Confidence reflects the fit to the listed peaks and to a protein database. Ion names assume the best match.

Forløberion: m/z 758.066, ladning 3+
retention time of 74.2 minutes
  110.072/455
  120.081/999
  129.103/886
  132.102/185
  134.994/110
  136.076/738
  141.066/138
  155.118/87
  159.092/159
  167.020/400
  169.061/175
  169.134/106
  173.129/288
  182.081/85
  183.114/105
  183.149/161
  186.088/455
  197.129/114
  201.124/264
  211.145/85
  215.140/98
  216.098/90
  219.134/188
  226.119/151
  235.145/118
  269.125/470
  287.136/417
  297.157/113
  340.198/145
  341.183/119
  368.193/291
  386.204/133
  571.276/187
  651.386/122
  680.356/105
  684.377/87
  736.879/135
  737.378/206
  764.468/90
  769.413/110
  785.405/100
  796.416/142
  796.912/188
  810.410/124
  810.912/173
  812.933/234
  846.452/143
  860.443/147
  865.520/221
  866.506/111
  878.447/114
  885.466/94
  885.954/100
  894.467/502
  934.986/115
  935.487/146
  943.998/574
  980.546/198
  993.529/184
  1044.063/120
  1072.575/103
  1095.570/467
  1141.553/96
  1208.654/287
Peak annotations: [(132.102, "y1"), (136.076, "Imm-Y"), (169.061, "b2-NH3"), (186.088, "b2"), (197.129, "internal TI-H2O"), (201.124, "y2-H2O"), (215.140, "internal TI"), (216.098, "internal NT"), (219.134, "y2"), (269.125, "b3-H2O"), (287.136, "b3"), (368.193, "b4-H2O"), (386.204, "b4"), (651.386, "y5"), (764.468, "y6"), (769.413, "y13++"), (812.933, "y14++"), (865.520, "y7"), (885.466, "y15-H2O++"), (885.954, "y15-NH3++"), (894.467, "y15++"), (934.986, "y16-H2O++"), (935.487, "y16-NH3++"), (943.998, "y16++"), (980.546, "y8"), (993.529, "y17++"), (1044.063, "y18++"), (1095.570, "y9"), (1208.654, "y10")]
Potential peptides:
  ANTVVYSSNKIDDTIRYLSL (99%)
Mods: none; Molecular formula: C100H162N26O34; Monoisotopic mass: 2271.1747 Da; Protein match: WD repeat-containing protein 82 (WDR82, Q6UXN9); Residues: 75-94; Residues the ladder does not order: A1-N2, S8-K10, R16-L18

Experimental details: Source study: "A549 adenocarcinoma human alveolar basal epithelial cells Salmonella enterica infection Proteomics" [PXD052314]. The study's record names Escherichia coli and Homo sapiens. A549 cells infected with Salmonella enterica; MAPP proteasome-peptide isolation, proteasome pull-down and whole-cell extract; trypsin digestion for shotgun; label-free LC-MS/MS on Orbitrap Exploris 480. Sample details: strain: A549; material: cells. The experiment did not involve protease digestion of the sample. MS instrument: Orbitrap Exploris 480 | fragmentation: HCD.